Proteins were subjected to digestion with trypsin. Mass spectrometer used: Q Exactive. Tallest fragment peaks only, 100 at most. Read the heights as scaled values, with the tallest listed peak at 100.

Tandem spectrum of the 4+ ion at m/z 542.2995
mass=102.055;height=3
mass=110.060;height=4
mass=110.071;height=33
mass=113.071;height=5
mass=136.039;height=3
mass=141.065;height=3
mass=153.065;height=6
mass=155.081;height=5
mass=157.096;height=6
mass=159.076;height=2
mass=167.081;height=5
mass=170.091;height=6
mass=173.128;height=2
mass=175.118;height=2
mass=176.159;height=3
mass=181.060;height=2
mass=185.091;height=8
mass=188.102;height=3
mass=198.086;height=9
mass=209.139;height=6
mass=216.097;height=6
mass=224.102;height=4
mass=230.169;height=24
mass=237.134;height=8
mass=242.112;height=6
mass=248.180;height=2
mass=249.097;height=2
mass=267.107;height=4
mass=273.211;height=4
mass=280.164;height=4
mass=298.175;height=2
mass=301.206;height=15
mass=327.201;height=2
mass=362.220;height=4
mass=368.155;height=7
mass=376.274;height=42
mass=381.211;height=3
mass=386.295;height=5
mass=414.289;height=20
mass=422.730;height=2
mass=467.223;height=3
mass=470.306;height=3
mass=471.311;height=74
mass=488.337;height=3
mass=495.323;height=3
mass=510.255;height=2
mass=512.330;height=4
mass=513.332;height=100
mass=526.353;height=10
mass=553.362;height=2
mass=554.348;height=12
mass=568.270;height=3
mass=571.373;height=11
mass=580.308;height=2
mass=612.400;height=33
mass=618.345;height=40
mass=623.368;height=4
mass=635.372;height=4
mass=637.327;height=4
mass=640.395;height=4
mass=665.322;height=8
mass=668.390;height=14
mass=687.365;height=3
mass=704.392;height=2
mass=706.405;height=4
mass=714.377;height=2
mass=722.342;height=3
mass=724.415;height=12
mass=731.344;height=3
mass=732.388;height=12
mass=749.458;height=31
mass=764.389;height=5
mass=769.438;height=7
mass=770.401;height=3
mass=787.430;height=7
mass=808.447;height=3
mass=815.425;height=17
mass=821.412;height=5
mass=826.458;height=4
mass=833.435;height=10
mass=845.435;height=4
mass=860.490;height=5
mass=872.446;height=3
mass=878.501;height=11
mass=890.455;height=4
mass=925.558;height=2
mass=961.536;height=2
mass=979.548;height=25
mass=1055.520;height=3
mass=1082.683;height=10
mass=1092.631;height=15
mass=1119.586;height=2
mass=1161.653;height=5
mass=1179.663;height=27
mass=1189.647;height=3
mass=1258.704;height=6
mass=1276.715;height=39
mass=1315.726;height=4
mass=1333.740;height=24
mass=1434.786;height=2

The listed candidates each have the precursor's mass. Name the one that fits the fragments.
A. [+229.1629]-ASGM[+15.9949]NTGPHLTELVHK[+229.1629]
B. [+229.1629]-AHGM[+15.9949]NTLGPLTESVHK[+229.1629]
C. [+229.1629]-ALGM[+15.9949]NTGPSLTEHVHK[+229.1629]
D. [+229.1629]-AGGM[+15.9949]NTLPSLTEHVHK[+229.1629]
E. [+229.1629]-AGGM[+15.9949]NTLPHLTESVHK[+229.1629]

C, [+229.1629]-ALGM[+15.9949]NTGPSLTEHVHK[+229.1629]. For the b and y ions, the match counts are 4 for A, 4 for B, 18 for C, 11 for D and 7 for E.

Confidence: 0.99
What each peak is:
102.055 imm. E
110.071 imm. H
141.065 internal TG-H2O
155.081 internal GP
157.096 internal PS-CO
159.076 internal TG
167.081 internal PS-H2O
185.091 internal PS
188.102 internal NT-CO
198.086 internal NT-H2O
209.139 internal HV-CO
216.097 internal NT
224.102 internal GPS-H2O
230.169 intact tag
237.134 internal HV
242.112 internal GPS
249.097 internal EH-H2O
267.107 internal EH
273.211 a1+
280.164 internal PSL-H2O
298.175 internal PSL
301.206 b1+
368.155 internal TEH
376.274 y1+
386.295 a2+
414.289 b2+
467.223 internal TEHV
471.311 b3+
495.323 y2-H2O+
513.332 y2+
554.348 b4-CH4SO+
612.400 y3+
618.345 b4+
665.322 internal PSLTEH
668.390 b5-CH4SO+
704.392 a5+
714.377 b5-H2O+
732.388 b5+
749.458 y4+
769.438 b6-CH4SO+
815.425 b6-H2O+
826.458 b7-CH4SO+
833.435 b6+
860.490 y5-H2O+
872.446 b7-H2O+
878.501 y5+
890.455 b7+
961.536 y6-H2O+
979.548 y6+
1092.631 y7+
1161.653 y8-H2O+
1179.663 y8+
1258.704 y9-H2O+
1276.715 y9+
1315.726 y10-H2O+
1333.740 y10+
1434.786 y11+